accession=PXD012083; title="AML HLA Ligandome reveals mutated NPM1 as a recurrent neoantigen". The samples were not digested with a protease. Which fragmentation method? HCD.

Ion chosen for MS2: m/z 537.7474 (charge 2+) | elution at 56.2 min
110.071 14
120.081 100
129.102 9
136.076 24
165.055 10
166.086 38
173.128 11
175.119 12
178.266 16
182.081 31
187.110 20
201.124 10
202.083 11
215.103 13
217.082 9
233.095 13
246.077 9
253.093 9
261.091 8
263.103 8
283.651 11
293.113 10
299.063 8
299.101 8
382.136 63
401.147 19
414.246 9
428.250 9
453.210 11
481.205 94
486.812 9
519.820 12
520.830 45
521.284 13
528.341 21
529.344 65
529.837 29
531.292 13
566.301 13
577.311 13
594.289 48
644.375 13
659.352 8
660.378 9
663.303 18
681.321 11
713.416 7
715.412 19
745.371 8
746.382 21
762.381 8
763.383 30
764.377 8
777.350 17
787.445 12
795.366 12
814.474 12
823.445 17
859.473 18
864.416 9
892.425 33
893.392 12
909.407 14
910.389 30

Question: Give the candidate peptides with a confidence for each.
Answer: DEHVISNNF
Probability correct: 0.99
Could also be: none

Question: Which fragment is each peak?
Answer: 110.07 -> immonium H, 120.08 -> immonium F, 166.09 -> y1, 217.08 -> a2, 263.10 -> y2-NH3, 382.14 -> b3, 453.21 -> a4, 481.21 -> b4, 594.29 -> b5, 681.32 -> b6, 777.35 -> b7-H2O, 795.37 -> b7, 909.41 -> b8

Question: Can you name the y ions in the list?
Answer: y1.

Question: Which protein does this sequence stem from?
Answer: Rap1 GTPase-activating protein 1 (RAP1GAP, P47736), residues 185 to 193.

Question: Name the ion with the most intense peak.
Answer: m/z 120.081 represents immonium F, namely the immonium ion of phenylalanine.

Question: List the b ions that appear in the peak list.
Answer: b3, b4, b5, b6, b7 and b8.